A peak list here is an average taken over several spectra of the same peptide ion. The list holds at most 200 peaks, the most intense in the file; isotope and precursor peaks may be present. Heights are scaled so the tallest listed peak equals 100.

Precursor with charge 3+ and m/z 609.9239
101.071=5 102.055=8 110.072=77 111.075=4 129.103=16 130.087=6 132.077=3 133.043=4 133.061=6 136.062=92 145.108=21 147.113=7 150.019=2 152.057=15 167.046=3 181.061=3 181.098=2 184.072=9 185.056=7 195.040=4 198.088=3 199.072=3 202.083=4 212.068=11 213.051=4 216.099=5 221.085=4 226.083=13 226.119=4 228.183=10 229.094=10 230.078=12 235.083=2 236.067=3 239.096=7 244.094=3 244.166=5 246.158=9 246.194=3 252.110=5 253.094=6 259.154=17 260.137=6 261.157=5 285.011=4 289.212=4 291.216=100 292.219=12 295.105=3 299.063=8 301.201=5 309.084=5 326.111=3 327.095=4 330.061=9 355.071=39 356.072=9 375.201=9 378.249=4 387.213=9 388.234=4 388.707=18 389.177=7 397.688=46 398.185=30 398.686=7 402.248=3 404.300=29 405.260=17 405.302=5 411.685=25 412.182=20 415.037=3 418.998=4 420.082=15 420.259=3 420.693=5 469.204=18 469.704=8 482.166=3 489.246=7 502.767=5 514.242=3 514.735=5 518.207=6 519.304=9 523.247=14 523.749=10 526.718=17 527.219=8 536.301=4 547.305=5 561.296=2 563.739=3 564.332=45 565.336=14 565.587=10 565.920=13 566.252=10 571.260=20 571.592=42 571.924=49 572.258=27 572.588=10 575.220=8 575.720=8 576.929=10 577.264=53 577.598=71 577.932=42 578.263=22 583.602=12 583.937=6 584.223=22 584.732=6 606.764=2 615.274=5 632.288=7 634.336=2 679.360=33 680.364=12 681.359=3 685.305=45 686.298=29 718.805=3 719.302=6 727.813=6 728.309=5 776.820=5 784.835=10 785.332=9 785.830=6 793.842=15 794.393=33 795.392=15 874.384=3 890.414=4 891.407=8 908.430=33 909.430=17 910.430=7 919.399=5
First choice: (itraq4)-NQNS(ph)DHNDDC(cam)IK(itraq4)
Probability: 99%
Not ruled out: none found
Modifications: an iTRAQ 4-plex tag on the N-terminus, phosphorylation on S4, carbamidomethylation on C10 and an iTRAQ 4-plex tag on K12
Formula: C63[13C]6H111N22[15N]2O30PS
Theoretical neutral mass: 1826.7498 Da
Cleavages seen: 9 of 11
Order taken from the database: N3-D5
Annotation: Q immonium = 101.07, H immonium = 110.07, H immonium+i = 111.08, C(cam) immonium = 133.04, whole tag = 145.11, b1 = 259.15, y1 = 291.22, y1+i = 292.22, b2 = 387.21, y2 = 404.30, y2+i = 405.30, b6-H3PO4(2+) = 411.69, b6-H3PO4(2+)+i = 412.18, internal DHND = 482.17, y7-H2O(2+) = 514.24, y7-NH3(2+) = 514.74, y7(2+) = 523.25, y7(2+)+i = 523.75, y3-NH3 = 547.31, y3 = 564.33, y3+i = 565.34, parent-H3PO4(3+) = 577.26, parent-H3PO4(3+)+i = 577.60, parent-H3PO4(3+)+2i = 577.93, parent-H3PO4(3+)+3i = 578.26, y9-H3PO4(2+) = 615.27, y4 = 679.36, y4+i = 680.36, y4+2i = 681.36, b5-H3PO4 = 685.31, b5-H3PO4+i = 686.30, y5 = 794.39, y5+i = 795.39, y6-H2O = 890.41, y6-NH3 = 891.41, y6 = 908.43, y6+i = 909.43, y6+2i = 910.43

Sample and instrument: The material is from Plasmodium falciparum. Fragmentation mode: HCD.